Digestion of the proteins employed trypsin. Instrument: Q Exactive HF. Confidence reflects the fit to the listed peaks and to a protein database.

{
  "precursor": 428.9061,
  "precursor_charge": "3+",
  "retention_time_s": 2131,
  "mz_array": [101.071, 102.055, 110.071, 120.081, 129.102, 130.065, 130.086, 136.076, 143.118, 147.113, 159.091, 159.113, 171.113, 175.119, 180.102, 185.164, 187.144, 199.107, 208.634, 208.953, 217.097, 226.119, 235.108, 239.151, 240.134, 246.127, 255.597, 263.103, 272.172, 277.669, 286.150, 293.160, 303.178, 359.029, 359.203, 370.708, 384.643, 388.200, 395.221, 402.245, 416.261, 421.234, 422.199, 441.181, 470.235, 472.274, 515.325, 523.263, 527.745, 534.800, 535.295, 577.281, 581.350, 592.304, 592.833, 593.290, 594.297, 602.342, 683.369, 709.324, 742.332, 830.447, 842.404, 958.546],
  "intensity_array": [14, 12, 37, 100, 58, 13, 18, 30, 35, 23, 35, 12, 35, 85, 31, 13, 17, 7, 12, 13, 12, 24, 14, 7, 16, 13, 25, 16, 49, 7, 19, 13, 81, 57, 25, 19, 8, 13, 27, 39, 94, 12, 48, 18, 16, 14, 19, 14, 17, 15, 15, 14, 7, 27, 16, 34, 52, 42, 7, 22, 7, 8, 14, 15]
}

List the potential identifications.
TPQKDLWIQR
Confidence: very high
Not ruled out: -

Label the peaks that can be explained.
m/z 101.07: imm(Q)
m/z 159.09: imm(W)
m/z 171.11: a2
m/z 175.12: y1
m/z 199.11: b2
m/z 208.63: y3^2+
m/z 286.15: y2-NH3
m/z 293.16: y4-NH3^2+
m/z 303.18: y2
m/z 395.22: y9^3+
m/z 416.26: y3
m/z 534.80: y8-H2O^2+
m/z 535.30: y8-NH3^2+
m/z 602.34: y4
m/z 683.37: b6
m/z 830.45: y6
m/z 958.55: y7